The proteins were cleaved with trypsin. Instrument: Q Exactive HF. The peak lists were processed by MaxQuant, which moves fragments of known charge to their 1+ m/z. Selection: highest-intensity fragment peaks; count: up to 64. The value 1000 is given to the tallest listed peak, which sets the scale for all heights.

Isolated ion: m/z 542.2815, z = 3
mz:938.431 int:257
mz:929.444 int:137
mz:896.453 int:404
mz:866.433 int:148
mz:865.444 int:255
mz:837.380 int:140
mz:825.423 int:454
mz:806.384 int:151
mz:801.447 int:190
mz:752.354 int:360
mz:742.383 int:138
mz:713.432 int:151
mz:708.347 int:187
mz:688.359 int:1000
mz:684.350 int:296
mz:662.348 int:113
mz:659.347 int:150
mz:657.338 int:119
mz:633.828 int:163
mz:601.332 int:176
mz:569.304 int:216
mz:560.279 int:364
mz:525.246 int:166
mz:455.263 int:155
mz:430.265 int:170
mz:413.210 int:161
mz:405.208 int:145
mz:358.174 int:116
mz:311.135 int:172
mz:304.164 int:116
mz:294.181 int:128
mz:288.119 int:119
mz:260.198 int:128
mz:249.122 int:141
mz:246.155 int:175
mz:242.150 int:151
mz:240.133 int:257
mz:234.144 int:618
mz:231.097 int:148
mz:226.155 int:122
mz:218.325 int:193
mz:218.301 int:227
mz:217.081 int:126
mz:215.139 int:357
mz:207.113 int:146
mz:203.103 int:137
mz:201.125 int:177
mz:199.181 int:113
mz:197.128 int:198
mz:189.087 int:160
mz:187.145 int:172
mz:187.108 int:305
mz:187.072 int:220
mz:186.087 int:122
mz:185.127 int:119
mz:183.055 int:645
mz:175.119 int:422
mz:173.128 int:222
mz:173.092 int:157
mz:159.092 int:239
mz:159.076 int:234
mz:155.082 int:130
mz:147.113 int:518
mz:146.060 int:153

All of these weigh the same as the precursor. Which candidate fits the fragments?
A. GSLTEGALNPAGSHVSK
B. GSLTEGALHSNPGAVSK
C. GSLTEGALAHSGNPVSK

GSLTEGALAHSGNPVSK, labeled C.

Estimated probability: 99%
Matched peaks: y7+ (688.359), y2+ (234.144), y1+ (147.113), y8+ (825.423), y9+ (896.453), y14++ (684.350), b3-H2O+ (240.133), y12++ (569.304), y6+ (601.332), y4+ (430.265), y13++ (633.828), y8++ (413.210), int. GAL (242.150), int. TEG (288.119)